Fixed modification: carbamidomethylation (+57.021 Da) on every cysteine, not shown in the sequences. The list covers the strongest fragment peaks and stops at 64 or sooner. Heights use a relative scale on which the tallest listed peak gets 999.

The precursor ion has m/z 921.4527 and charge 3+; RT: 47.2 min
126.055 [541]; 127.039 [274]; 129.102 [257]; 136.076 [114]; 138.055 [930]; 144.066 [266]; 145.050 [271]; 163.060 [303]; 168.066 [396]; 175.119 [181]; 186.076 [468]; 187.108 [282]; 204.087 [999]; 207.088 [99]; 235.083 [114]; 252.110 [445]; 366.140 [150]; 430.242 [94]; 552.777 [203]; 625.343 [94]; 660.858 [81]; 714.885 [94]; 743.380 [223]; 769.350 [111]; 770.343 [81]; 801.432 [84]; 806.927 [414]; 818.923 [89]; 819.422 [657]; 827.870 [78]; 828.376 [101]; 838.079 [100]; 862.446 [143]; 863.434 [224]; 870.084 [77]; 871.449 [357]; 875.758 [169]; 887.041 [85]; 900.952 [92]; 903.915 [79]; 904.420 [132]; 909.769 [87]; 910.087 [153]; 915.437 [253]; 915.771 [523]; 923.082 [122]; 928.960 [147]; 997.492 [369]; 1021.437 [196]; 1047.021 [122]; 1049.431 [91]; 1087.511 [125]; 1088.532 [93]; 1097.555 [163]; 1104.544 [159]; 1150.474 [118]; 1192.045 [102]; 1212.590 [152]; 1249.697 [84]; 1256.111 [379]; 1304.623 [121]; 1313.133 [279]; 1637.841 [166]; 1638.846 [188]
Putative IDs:
1. HNSTETVHDEPSPVKPEYERPASR (high)
Molecular formula: C117H180N36O42
Monoisotopic mass: 2761.3056 Da
Precursor mass error: +11.1 ppm
Explained intensity: 39%
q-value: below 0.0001
Residues whose order the peaks leave open: T4-E5, P11-S12, P13-K15, P16-R20, P21-S23
Explained peaks: prec-NH3+++ (915.771), b2+ (252.110), y14++ (806.927), y22++ (1256.111), y17++ (997.492), y15++ (871.449), y23++ (1313.133), prec-H2O+++ (915.437), y9++ (552.777), b9+ (1021.437), y1+ (175.119), y23+++ (875.758), y19++ (1097.555), y9+ (1104.544), y21++ (1212.590), y16++ (928.960), y15-H2O++ (862.446), y9-NH3+ (1087.511), y18++ (1047.021), y23-NH3++ (1304.623), b10+ (1150.474), b2-NH3+ (235.083), imm(Y) (136.076), b7+ (769.350), y12++ (714.885), y4+ (430.242)

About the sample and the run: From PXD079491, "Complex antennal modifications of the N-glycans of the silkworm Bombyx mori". Biological source: Bombyx mori. Sample details: extract: HILIC glycopeptide enrichment, trypsin in-solution digest. The protein sample was treated with trypsin for digestion. Setup: Q Exactive HF, HCD.